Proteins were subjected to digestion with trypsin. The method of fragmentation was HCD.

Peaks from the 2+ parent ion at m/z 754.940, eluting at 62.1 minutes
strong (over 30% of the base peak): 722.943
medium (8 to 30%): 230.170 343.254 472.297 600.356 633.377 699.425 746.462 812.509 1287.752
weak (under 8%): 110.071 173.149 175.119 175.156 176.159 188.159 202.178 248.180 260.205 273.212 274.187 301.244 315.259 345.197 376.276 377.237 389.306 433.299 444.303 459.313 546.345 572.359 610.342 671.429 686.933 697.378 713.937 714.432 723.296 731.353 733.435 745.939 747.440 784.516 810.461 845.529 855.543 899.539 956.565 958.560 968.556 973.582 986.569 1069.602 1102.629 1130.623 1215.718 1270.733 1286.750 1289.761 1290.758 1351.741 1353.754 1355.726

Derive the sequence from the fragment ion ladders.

The 2+ precursor ion, m/z 754.940, has neutral mass 1507.865 Da.

We read the y series from the C-terminus, starting from water plus a proton (19.018):
y1 376.276: +357.258 = K(+229.16)
y3 610.342: +234.066 = tentatively M(+15.99) + S, order unknown
y4 697.378: +87.036 = S
y5 810.461: +113.083 = L/I
What remains between the final y ion and the whole peptide (MH+)? 698.41 = residues not identified by this step

b series, N-terminal residue first, counted from a proton (1.007):
b1 343.254: +342.247 = L/I with the terminal +229.16
b2 472.297: +129.043 = E
b3 600.356: +128.059 = Q
b4 699.425: +99.069 = V
b5 812.509: +113.084 = L/I
b6 899.539: +87.030 = S
b7 986.569: +87.030 = S
MH+ - H2O - last b ion: 504.29 = tentatively K(+229.16) + M(+15.99), order unknown

b 986.569 plus y 376.276 differs from the neutral mass plus two protons by 147.04 = M(+15.99)

The match is (+229.16)-LEQVLSSM(+15.99)K(+229.16) (calculated mass 1507.869 Da). Telling L from I takes more than these masses.

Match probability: 0.99
Ion assignments: 230.170 (cleaved tag), 315.259 (a(1)), 343.254 (b(1)), 376.276 (y(1)), 444.303 (a(2)), 459.313 (y(2)-CH4SO), 472.297 (b(2)), 546.345 (y(3)-CH4SO), 572.359 (a(3)), 600.356 (b(3)), 610.342 (y(3)), 633.377 (y(4)-CH4SO), 671.429 (a(4)), 697.378 (y(4)), 699.425 (b(4)), 722.943 (parent-CH4SO(2+)), 745.939 (parent-H2O(2+)), 746.462 (y(5)-CH4SO), 784.516 (a(5)), 810.461 (y(5)), 812.509 (b(5)), 845.529 (y(6)-CH4SO), 899.539 (b(6)), 968.556 (b(7)-H2O), 973.582 (y(7)-CH4SO), 986.569 (b(7)), 1102.629 (y(8)-CH4SO)